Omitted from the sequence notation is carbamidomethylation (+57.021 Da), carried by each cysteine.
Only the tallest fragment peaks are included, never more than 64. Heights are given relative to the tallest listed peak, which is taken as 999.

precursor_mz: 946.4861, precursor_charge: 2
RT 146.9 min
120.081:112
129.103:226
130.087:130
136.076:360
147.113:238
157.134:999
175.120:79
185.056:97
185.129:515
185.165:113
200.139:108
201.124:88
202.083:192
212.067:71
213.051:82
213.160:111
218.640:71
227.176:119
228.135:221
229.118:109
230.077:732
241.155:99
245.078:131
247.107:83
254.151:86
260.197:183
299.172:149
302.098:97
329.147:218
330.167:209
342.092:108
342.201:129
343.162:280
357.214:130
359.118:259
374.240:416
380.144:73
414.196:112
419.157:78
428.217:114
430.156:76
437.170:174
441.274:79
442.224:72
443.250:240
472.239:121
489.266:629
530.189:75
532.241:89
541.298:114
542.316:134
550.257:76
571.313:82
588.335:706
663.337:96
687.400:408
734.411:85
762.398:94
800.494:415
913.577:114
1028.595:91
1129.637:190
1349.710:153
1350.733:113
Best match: ALNDEGYTDILVVDNLK
Reliability: very strong, 99%
Modified residues: none
Precursor mass error: +0.1 ppm
Bond coverage: 14 of 16
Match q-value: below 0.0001
Protein match: ADP-L-glycero-D-manno-heptose-6-epimerase (hldD, B4F132)
Species: Proteus mirabilis
Residues the ladder does not order: A1-L2, G6-Y7
Assignments: {"157.134": "a2", "230.077": "int ND", "588.335": "y5", "489.266": "y4", "185.129": "b2", "374.240": "y3", "800.494": "y7", "687.400": "y6", "136.076": "Y immonium", "343.162": "int LND", "359.118": "int NDE", "443.250": "int TDIL", "147.113": "y1", "129.103": "y1-H2O", "228.135": "int LN", "329.147": "int VDN", "330.167": "int TDI", "202.083": "int ND-CO", "1129.637": "y10", "260.197": "y2", "1349.710": "y12", "299.172": "b3", "245.078": "int DE", "130.087": "y1-NH3", "357.214": "y3-NH3", "342.201": "int DIL", "472.239": "y4-NH3", "227.176": "int IL", "913.577": "y8", "428.217": "int VVDN", "185.165": "int LV-CO", "414.196": "b4", "213.160": "int LV", "229.118": "int DI", "200.139": "int LN-CO", "302.098": "int DEG", "1028.595": "y9", "201.124": "int DI-CO", "571.313": "y5-NH3", "380.144": "int YTD"}

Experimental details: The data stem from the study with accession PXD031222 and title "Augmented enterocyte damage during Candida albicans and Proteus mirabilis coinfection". The study's record names Candida albicans and Proteus mirabilis HI4320. Sample details: strain: HI4320; medium: KBM cell culture medium; treatment: none (unconditioned medium); time: 5 h. Proteins were subjected to digestion with trypsin. Acquisition instrument: Q Exactive HF.